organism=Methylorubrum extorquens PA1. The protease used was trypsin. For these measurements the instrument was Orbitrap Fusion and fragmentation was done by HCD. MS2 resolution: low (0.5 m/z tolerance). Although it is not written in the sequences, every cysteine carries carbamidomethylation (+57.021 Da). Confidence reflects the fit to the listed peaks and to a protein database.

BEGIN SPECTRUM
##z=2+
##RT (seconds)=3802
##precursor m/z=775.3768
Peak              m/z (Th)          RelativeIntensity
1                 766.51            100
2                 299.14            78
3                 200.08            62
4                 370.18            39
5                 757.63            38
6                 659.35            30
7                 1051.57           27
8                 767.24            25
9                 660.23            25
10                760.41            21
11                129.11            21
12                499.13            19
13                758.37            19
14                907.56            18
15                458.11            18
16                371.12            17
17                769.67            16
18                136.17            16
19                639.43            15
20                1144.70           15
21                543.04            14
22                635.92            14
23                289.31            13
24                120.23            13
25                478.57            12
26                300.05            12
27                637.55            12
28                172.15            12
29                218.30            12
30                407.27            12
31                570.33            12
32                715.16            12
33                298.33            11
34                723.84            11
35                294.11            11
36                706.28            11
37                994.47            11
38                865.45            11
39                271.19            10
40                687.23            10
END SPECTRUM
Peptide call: [+43.0058]-GVVAEGSFTPSADAAK
Assignment confidence: probable
Next best: -
Modified residues: carbamylation on the N-terminus | Explained intensity: 57% | Cleavages seen: 10 of 15 | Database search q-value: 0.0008 | Precursor neutral mass: 1548.739 Da
Peak annotations:
* 218.30 = y2
* 289.31 = y3
* 659.35 = y7
* 760.41 = y8
* 907.56 = y9
* 994.47 = y10
* 1051.57 = y11
* 200.08 = b2
* 299.14 = b3
* 370.18 = b4
* 499.13 = b5
* 129.11 = y1-H2O
* 172.15 = a2
* 271.19 = a3 or y3-H2O
* 766.51 = p-H2O^2
* 120.23 = Imm-F